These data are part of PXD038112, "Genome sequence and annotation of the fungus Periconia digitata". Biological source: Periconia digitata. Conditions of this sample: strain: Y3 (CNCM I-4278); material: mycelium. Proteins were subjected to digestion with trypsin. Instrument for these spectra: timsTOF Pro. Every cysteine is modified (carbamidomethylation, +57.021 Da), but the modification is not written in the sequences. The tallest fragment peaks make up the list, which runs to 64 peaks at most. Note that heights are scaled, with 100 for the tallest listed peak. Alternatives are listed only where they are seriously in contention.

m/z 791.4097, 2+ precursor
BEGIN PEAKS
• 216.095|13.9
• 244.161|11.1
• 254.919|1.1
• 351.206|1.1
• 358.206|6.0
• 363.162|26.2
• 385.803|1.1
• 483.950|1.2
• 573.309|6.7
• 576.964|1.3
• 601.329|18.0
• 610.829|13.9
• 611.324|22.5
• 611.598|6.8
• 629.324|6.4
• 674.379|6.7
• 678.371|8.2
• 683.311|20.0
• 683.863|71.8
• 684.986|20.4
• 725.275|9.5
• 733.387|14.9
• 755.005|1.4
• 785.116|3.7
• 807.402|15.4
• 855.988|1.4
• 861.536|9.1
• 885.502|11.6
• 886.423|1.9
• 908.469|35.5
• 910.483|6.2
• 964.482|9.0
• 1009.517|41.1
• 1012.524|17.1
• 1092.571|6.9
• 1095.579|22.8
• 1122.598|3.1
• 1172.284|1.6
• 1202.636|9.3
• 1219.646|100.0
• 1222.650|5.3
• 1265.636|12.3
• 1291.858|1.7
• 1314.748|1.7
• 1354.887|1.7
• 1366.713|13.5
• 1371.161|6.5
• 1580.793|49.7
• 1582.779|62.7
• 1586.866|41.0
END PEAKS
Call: SQFPLTTEVFDGLK [0.90]
Modifications: none | Molecular formula: C73H112N16O23 | Monoisotopic mass: 1580.8086 Da | Intensity explained: 45% | Bond coverage: 6 of 13 | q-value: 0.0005 | From protein: Uncharacterized protein (PDIGIT_LOCUS3147, A0A9W4XM44) | Species: Periconia digitata
Peak identities:
mz,ion
678.371,y6
908.469,y8
1009.517,y9
1122.598,y10
1219.646,y11
1366.713,y12
683.863,y12++
216.095,b2
363.162,b3
573.309,b5
1202.636,y11-NH3
601.329,y11-H2O++
886.423,b8-H2O